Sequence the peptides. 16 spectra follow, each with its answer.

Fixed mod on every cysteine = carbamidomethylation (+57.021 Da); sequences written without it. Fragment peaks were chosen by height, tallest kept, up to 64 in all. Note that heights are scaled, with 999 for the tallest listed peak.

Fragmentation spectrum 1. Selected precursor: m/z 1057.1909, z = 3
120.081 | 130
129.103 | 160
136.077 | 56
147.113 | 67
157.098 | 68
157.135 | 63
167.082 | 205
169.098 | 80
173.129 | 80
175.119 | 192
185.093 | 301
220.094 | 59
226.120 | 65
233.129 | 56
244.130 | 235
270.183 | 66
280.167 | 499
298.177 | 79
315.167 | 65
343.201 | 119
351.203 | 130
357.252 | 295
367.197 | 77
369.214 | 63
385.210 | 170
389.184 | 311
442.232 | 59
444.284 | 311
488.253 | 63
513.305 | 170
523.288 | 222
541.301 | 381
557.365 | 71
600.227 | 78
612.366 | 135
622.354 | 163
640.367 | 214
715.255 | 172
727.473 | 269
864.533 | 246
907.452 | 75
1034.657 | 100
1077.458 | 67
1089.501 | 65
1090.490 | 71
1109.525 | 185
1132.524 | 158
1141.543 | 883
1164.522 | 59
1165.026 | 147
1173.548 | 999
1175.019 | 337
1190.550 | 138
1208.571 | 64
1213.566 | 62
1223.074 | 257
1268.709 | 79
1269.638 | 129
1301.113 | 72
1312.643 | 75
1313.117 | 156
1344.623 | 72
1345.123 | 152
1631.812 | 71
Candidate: IAPSISGVVPASNDDDSM[Oxidation]ESM[Oxidation]GIHGLLSPLK, probable
Calculated mass: 3168.5319 Da
Fragment matches: y22^2+ 1173.548, y22-64^2+ 1141.543, internal PSI-18 280.167, internal PSISGV 541.301, y4 444.284, y3 357.252, y7 727.473, y23^2+ 1223.074, y8 864.533, internal SGV 244.130, internal PSIS 385.210, y1-18 129.103, y26^2+ isotope 1345.123, y22-17^2+ 1165.026, b4-18 351.203, internal SGVV 343.201, internal PSI 298.177, y12 1268.709, internal PASNDD 600.227, y25^2+ 1301.113, y26^2+ 1344.623, y15 1631.812, y5 557.365, y1 147.113, y5-18^2+ 270.183, y20^2+ 1089.501, internal SGV-18 226.120, a2 157.135, b4 369.214, internal PSISG 442.232, y22-18^2+ 1164.522

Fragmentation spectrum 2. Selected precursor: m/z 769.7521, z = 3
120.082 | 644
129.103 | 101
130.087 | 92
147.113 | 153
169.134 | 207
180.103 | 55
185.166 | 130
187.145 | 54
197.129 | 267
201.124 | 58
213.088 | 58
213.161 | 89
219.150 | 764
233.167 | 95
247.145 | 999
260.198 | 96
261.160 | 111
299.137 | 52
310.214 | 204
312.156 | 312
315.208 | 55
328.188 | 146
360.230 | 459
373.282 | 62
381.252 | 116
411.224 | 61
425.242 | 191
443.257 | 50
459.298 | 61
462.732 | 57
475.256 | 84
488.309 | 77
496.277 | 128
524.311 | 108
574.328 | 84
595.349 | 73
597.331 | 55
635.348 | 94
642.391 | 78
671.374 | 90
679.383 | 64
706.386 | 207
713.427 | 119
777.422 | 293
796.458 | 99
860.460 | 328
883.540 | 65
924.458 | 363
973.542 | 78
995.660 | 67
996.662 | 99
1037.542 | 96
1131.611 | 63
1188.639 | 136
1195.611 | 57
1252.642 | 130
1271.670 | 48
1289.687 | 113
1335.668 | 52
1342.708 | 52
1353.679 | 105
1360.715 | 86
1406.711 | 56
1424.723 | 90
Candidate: VFLVDPVLATGGTIM[Oxidation]AAM[Oxidation]DLLK, secure
Calculated mass: 2306.2266 Da
Fragment matches: b2 247.145, a2 219.150, F immonium 120.082, b3 360.230, y8 924.458, y8-64 860.460, internal VDP 312.156, y7 777.422, internal PV 197.129, y6 706.386, internal PV-28 169.134, internal PVL 310.214, internal LVDP 425.242, y1 147.113, internal LVD 328.188, y12-64 1188.639, internal LV-28 185.166, y12 1252.642, y7-64 713.427, internal PVLA 381.252, y13-64 1289.687, internal FL 261.160, y13 1353.679, y1-18 129.103, y9 1037.542, y2 260.198, internal FL-28 233.167, y5 635.348, y1-17 130.087, y14 1424.723, b6 671.374, internal LV 213.161, y14-64 1360.715, b5 574.328, internal FLVD 475.256, y9-64 973.542, y4 488.309, b8 883.540, y11-64 1131.611, y3 373.282, internal VDPV 411.224, b4 459.298, internal DP 213.088, y8^2+ 462.732, y11 1195.611, y14-18 1406.711, y3^2+ 187.145, y13-18 1335.668

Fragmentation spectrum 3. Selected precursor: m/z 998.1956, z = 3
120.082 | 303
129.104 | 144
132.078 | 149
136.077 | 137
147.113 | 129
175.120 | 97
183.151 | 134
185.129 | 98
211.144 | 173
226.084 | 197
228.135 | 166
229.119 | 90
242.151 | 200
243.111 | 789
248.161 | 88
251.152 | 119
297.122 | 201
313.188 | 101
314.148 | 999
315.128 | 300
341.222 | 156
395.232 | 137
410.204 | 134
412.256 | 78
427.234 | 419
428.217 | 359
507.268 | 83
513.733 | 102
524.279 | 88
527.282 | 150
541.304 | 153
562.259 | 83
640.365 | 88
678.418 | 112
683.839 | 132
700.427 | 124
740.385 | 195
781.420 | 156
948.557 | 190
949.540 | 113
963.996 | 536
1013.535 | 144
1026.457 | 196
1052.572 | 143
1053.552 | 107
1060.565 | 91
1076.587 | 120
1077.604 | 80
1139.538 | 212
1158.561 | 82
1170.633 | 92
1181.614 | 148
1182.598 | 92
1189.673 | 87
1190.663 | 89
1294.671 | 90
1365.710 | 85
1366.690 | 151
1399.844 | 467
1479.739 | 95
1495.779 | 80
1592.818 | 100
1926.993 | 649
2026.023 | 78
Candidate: NQALIDAGAIVPTSFEALESAIKETFEK, probable
Calculated mass: 2991.5441 Da
Fragment matches: b3 314.148, b2 243.111, y17 1926.993, y17^2+ 963.996, b4 427.234, F immonium 120.082, b3-17 297.122, internal GAI 242.151, b2-17 226.084, internal GAIV 341.222, y6 781.420, y10 1181.614, y1-18 129.104, y18^2+ 1013.535, y9 1052.572, b4-17 410.204, y1 147.113, internal QAL 313.188, internal AL 185.129, b23^2+ 1170.633, internal ID 229.119, y11 1294.671, y4 524.279, y12 1365.710, internal PTSFE 562.259, y18 2026.023

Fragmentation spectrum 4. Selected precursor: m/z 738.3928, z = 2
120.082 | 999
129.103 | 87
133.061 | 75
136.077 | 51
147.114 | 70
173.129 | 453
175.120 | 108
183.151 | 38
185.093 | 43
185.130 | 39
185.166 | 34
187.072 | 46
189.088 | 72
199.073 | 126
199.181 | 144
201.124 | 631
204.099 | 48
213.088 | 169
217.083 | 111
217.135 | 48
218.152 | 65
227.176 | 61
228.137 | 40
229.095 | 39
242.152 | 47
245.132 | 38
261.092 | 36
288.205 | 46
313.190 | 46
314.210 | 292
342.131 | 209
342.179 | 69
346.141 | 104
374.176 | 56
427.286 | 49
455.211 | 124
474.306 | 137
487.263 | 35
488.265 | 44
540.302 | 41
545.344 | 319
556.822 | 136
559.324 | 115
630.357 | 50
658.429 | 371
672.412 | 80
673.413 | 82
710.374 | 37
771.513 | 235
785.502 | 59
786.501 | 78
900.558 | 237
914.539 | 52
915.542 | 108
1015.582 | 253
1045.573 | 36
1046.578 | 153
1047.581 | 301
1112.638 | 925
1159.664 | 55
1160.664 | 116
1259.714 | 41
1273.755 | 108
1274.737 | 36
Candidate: DTFPDELLASVLR, secure
Calculated mass: 1474.7668 Da
Fragment matches: F immonium 120.082, y10 1112.638, y6 658.429, y5 545.344, y9 1015.582, y8 900.558, y7 771.513, internal PDE 342.131, internal PD 213.088, internal LL-28 199.181, y4 474.306, y10^2+ 556.822, b2-18 199.073, b2 217.083, y1 175.120, b3-18 346.141, a2 189.088, internal LL 227.176, y11^2+ 630.357, internal FP-28 217.135, y2 288.205, internal PD-28 185.093, y11 1259.714, internal LA 185.130, internal FP 245.132

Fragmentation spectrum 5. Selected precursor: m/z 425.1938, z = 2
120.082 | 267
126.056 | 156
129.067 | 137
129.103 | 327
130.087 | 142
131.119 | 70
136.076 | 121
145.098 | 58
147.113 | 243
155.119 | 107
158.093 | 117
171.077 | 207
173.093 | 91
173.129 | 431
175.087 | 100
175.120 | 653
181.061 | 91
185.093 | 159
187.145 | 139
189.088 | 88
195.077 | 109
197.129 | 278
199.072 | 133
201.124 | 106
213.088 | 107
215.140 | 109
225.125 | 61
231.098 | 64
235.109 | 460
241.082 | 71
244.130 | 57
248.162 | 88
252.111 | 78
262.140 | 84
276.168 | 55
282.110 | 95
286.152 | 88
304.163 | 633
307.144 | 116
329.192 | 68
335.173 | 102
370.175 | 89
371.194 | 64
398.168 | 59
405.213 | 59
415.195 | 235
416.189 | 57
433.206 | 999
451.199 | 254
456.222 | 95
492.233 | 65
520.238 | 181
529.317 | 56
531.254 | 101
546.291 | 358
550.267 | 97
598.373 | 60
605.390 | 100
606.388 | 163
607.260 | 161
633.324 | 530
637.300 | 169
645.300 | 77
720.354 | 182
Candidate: DPSVGSCK, probable
Calculated mass: 848.3698 Da
Fragment matches: y1-18 129.103, y4 451.199, y1 147.113, y6 637.300, a2 185.093, y1-17 130.087, y2 307.144, b2-18 195.077, b2 213.088, y5 550.267, b3-18 282.110, p-18^2+ 416.189

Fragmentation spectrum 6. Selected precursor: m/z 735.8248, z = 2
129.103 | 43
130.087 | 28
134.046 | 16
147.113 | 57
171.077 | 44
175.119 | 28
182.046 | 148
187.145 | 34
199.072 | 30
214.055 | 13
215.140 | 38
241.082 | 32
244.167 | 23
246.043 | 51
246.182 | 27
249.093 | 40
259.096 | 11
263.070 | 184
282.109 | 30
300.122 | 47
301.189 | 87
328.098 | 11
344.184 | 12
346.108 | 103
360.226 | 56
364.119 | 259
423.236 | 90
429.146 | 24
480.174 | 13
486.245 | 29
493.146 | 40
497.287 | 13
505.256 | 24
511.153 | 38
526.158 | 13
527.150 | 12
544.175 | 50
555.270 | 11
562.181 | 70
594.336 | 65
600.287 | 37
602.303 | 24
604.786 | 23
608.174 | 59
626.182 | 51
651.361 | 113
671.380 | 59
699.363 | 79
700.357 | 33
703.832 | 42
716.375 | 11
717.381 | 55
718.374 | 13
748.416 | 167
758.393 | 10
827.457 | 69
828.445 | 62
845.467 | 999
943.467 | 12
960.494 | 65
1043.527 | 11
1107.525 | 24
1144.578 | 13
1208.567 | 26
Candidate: DM[Oxidation]TM[Oxidation]DPPGPHNVK, secure
Calculated mass: 1469.6279 Da
Fragment matches: y8 845.467, b3 364.119, b2 263.070, y7 748.416, y6 651.361, b3-18 346.108, y8^2+ 423.236, b5-64 562.181, y5 594.336, y9 960.494, y8-17 828.445, b5-18 608.174, y1 147.113, y3 360.226, b5 626.182, b3-64 300.122, y1-18 129.103, b4-18 493.146, internal M[Oxidation]T 249.093, b4 511.153, internal PPGPHN 600.287, b2-64 199.072, internal PPGPH 486.245, y1-17 130.087, y2 246.182, y11 1208.567, y10 1107.525, internal PGPHNV 602.303, y11^2+ 604.786, y4 497.287, y11-64 1144.578, y9-17 943.467, y10-64 1043.527

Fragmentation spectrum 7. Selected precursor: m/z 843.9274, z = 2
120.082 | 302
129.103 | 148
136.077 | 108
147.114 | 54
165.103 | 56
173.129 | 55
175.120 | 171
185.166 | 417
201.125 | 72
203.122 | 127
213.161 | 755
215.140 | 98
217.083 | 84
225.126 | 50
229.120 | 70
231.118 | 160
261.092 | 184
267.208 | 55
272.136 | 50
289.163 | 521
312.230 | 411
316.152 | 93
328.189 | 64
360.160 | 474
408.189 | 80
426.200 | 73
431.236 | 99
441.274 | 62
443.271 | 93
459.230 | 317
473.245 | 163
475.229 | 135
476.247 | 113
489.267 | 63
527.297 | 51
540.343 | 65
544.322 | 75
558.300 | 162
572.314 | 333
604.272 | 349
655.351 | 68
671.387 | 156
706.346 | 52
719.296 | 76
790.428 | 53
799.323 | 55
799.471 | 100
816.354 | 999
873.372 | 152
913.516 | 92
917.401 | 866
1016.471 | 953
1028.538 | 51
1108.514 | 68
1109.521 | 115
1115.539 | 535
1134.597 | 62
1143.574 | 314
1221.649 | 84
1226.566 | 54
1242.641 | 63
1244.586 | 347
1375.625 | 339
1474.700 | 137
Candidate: VIVMEVVTPDEADNR, secure
Calculated mass: 1685.8294 Da
Fragment matches: y7 816.354, y9 1016.471, y8 917.401, b2 213.161, y10 1115.539, y2 289.163, internal VME 360.160, a2 185.166, b3 312.230, y5 604.272, y11 1244.586, y12 1375.625, b5 572.314, internal VMEV 459.230, internal ME 261.092, y1 175.120, internal IVME 473.245, internal VM 231.118, b6 671.387, y13 1474.700, y4 475.229, internal VM-28 203.122, b4 443.271, y6 719.296, a5 544.322, internal VT 201.125, internal EV 229.120, internal EVV 328.189, y7-17 799.323, internal VT-28 173.129, y11-18 1226.566, y2-17 272.136

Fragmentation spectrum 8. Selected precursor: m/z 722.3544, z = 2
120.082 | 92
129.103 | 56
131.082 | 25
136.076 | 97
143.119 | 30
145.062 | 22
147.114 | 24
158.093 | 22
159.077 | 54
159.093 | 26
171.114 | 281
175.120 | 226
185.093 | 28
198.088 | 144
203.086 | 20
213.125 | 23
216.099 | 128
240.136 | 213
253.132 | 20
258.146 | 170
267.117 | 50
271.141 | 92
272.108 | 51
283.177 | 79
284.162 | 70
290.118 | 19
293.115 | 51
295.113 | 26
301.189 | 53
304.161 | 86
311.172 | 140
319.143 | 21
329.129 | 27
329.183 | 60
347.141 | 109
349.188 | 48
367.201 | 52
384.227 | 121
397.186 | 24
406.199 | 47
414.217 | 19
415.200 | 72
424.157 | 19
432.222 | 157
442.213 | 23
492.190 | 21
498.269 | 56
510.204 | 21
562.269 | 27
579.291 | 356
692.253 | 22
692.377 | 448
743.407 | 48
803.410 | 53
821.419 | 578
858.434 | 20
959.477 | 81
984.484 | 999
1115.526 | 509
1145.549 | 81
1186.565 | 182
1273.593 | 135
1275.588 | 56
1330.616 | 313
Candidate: IGSAMYELFQER, secure
Calculated mass: 1442.6864 Da
Fragment matches: y7 984.484, y6 821.419, y8 1115.526, y5 692.377, y4 579.291, y11 1330.616, b2 171.114, y1 175.120, b3-18 240.136, y9 1186.565, b3 258.146, y3 432.222, internal GSA-18 198.088, b4-18 311.172, y10 1273.593, internal GSA 216.099, internal GSAM 347.141, Y immonium 136.076, F immonium 120.082, y2 304.161, y3-17 415.200, b4 329.183, internal SA 159.077, a4 301.189, y6-18 803.410, internal SAM-18 272.108, internal YE 293.115, internal MY-28 267.117, internal YEL 406.199, a2 143.119, y4-17 562.269, internal MY 295.113, internal SA-28 131.082, b5-18 442.213, y1-17 158.093, internal GS 145.062, internal AM 203.086, internal SAM 290.118, internal MYE 424.157

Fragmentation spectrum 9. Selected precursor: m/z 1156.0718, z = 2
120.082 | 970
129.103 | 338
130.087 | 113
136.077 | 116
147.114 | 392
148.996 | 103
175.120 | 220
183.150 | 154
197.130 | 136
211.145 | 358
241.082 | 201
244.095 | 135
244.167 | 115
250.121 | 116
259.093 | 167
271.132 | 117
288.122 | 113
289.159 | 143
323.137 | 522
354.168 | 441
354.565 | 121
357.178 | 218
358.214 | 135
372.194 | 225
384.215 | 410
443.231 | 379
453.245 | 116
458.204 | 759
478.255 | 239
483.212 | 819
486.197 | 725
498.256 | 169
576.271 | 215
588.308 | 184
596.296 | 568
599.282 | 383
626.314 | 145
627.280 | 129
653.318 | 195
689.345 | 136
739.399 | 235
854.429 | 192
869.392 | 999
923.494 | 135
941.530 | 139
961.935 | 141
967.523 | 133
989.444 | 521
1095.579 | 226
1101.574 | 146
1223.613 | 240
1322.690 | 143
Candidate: [Gln->pyro-Glu]-QPNYLENFVQATFNALTTEK, probable
Calculated mass: 2310.1168 Da
Fragment matches: F immonium 120.082, a4 458.204, b4 486.197, b3 323.137, b8 989.444, y1 147.114, b5 599.282, y1-18 129.103, y11 1223.613, y4 478.255, y10 1095.579, internal LEN 357.178, y12 1322.690, y8 923.494, Y immonium 136.077, y1-17 130.087

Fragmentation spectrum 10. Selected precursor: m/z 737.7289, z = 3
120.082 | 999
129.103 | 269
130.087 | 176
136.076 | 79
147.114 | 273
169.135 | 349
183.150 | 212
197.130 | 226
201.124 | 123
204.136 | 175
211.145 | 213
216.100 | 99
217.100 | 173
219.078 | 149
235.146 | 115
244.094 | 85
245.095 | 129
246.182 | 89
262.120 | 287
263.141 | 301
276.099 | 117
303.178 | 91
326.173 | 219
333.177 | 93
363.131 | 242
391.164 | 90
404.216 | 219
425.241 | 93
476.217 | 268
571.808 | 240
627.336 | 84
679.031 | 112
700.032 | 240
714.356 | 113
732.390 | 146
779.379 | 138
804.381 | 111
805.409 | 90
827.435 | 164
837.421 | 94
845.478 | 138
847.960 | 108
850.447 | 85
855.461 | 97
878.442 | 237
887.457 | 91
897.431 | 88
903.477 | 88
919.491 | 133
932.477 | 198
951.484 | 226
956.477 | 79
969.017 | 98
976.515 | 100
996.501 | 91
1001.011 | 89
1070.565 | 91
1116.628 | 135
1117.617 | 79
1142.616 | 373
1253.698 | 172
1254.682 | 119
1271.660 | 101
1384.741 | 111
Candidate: IPVEVM[Oxidation]AALEPIKDNEEAVK, secure
Calculated mass: 2210.1504 Da
Fragment matches: y10 1142.616, y1 147.114, y1-18 129.103, y19^3+ 700.032, y10^2+ 571.808, y16-17^2+ 878.442, y17^2+ 951.484, internal PVE 326.173, b2 211.145, a2 183.150, y8 932.477, y1-17 130.087, b8 827.435, y17-64^2+ 919.491, y7 804.381, y12 1384.741, y11 1271.660, y18-64^2+ 969.017, y15^2+ 837.421, internal PVEV 425.241, y2 246.182, y18^2+ 1001.011

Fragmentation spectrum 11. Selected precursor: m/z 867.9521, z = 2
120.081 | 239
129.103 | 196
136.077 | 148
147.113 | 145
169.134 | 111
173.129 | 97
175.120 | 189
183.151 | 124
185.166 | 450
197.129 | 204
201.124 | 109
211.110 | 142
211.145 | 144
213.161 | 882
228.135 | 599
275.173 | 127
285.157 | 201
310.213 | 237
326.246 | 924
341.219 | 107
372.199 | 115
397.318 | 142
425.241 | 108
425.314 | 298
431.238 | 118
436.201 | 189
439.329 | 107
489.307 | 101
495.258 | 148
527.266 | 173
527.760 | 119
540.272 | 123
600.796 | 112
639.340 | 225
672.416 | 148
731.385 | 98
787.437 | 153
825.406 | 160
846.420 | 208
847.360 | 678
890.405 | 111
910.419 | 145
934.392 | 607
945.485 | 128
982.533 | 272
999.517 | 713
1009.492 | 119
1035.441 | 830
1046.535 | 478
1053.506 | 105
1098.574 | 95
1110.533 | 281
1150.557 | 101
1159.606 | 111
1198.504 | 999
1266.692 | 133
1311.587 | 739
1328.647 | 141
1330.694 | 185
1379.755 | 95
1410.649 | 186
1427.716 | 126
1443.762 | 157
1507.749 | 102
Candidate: VQLGNITVDM[Oxidation]VIGGM[Oxidation]R, probable
Calculated mass: 1733.8804 Da
Fragment matches: b2 228.135, y10-64 1046.535, y10 1110.533, y8-64 846.420, y1 175.120, y4 436.201, y13-64 1330.694, y14-64 1443.762, b5-17 495.258, y8 910.419, b2-17 211.110, y9-64 945.485, y9 1009.492, y4-64 372.199, b3 341.219, y14 1507.749

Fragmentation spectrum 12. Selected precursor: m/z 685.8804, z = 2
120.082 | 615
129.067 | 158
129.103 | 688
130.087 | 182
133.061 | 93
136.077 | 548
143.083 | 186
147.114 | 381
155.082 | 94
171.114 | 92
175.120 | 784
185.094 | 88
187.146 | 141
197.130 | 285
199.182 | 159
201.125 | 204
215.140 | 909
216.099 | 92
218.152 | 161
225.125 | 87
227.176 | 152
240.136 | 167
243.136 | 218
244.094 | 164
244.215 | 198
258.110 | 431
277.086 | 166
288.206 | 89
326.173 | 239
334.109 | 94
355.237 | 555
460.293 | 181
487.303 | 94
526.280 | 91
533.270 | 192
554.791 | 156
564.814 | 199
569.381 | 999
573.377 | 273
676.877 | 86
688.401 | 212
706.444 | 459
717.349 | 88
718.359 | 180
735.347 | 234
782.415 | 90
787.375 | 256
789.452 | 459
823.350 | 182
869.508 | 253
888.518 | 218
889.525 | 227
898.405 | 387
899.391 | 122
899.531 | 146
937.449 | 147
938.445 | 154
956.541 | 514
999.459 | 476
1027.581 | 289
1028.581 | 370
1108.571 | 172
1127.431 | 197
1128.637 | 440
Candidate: EITASYHPLALR, secure
Calculated mass: 1369.7354 Da
Fragment matches: y5 569.381, a2 215.140, y1 175.120, Y immonium 136.077, y8 956.541, y6 706.444, y10 1128.637, y9 isotope 1028.581, y9 1027.581, y7 869.508, b3-18 326.173, b2 243.136, y10^2+ 564.814, b10-18^2+ 533.270, y2 288.206, b2-18 225.125, p-18^2+ 676.877

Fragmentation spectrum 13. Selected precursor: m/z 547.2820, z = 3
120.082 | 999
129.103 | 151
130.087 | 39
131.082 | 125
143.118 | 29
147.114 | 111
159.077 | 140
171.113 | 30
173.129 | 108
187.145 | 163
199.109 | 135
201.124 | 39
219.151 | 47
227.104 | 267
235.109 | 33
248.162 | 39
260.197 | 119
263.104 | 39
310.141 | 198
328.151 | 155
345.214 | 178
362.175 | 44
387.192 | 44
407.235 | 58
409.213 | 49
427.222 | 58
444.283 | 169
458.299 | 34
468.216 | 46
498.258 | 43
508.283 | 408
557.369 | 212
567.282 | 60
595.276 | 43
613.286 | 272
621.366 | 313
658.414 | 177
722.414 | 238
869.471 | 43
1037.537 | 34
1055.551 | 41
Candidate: ASPETVADFTLTM[Oxidation]LK, secure
Calculated mass: 1638.8175 Da
Fragment matches: F immonium 120.082, y4 508.283, y5 621.366, internal PETVAD 613.286, internal PE 227.104, y6 722.414, y5-64 557.369, internal PET-18 310.141, y6-64 658.414, y4-64 444.283, internal PET 328.151, y1-18 129.103, b2 159.077, internal PE-28 199.109, a2 131.082, y2 260.197, y1 147.114, internal TV-28 173.129, b6-18 567.282, internal PETV 427.222, y3 407.235, b5-18 468.216, internal TVAD 387.192, internal LTM[Oxidation] 362.175, y7 869.471, internal PETVA 498.258, y9 1055.551, internal DF 263.104, y1-17 130.087, internal TV 201.124, y9-18 1037.537, internal DF-28 235.109, internal VA 171.113, internal VA-28 143.118

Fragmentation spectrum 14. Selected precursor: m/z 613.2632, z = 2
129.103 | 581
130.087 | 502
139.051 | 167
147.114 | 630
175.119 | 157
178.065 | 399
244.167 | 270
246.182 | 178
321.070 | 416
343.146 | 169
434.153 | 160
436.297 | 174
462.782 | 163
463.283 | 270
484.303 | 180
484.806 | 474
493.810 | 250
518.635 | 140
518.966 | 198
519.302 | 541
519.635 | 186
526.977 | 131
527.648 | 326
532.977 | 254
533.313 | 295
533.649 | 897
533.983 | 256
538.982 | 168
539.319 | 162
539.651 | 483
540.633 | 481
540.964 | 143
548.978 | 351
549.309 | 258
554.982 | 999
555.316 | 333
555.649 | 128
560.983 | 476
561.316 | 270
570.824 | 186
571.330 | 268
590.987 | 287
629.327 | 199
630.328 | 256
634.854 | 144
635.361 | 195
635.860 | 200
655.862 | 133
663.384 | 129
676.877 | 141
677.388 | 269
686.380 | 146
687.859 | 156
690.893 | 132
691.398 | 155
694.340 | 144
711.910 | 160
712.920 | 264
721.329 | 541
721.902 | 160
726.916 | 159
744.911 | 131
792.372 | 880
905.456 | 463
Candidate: CCIAGCSEIR, probable
Calculated mass: 1224.5049 Da
Fragment matches: y7 792.372, y6 721.329, y8 905.456, b2 321.070, b3 434.153, y1 175.119

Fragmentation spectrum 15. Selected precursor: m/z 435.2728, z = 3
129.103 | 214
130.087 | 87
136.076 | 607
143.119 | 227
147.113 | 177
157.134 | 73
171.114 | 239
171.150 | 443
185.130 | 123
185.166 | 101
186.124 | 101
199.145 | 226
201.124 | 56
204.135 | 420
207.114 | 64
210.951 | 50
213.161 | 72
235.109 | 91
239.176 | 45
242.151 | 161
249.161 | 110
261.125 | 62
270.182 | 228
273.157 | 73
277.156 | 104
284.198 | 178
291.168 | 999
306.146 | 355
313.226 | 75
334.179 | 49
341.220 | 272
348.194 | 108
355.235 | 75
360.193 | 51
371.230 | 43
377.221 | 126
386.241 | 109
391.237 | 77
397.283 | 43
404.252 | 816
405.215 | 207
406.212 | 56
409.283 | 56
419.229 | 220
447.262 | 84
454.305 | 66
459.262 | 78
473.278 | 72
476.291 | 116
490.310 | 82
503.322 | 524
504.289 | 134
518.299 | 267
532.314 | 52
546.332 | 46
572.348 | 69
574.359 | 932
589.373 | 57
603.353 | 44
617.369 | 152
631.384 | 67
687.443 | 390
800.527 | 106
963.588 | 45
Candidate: VVAAYLLAVLSGK, secure
Calculated mass: 1302.7911 Da
Fragment matches: y3 291.168, y6 574.359, y4 404.252, Y immonium 136.076, y5 503.322, a2 171.150, y2 204.135, y7 687.443, internal AAY 306.146, b4 341.220, internal VA 171.114, b3 270.182, internal VA-28 143.119, b2 199.145, internal AAYL 419.229, y1-18 129.103, internal VAAY 405.215, internal LAV 284.198, y1 147.113, internal VAA 242.151, b6 617.369, b5 504.289, internal LA 185.130, a5 476.291, internal YL-28 249.161, y4-18 386.241, internal AYL 348.194, y8 800.527, internal YL 277.156, y2-18 186.124, internal VL-28 185.166, internal AY 235.109, y1-17 130.087, a4 313.226, y3-18 273.157, internal LA-28 157.134, internal VL 213.161, internal AY-28 207.114, a6 589.373, internal LS 201.124, y9 963.588, internal LLAV 397.283, internal AVLS 371.230

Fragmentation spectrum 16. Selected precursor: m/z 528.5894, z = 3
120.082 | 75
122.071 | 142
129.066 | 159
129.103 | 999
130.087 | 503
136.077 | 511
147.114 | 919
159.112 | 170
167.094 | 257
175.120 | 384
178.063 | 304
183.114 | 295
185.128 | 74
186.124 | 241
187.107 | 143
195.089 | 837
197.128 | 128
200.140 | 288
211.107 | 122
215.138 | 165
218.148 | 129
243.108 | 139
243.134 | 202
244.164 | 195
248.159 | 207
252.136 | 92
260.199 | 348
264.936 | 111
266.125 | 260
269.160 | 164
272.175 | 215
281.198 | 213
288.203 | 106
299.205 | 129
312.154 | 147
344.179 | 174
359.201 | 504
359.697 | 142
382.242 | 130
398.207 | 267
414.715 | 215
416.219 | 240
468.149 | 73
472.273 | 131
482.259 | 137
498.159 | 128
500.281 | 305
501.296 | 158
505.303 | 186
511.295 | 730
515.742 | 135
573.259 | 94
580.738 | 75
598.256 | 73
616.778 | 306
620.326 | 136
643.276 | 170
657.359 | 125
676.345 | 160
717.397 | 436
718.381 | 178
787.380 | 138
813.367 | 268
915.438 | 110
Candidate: GHAYVDHQTADEIK, secure
Calculated mass: 1582.7376 Da
Fragment matches: y1-18 129.103, y1 147.114, b2 195.089, Y immonium 136.077, y1-17 130.087, y2 260.199, b3 266.125, a2 167.094, b6 643.276, y6 676.345, y7-17 787.380, b11^2+ 598.256

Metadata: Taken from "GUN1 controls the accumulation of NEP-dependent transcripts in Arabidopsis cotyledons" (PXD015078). The sample analysed here came from Arabidopsis thaliana. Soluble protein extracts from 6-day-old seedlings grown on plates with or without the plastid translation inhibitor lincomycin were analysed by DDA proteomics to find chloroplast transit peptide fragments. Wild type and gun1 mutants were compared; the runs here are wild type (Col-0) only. The digest was prepared with trypsin. Spectrometer: Q Exactive.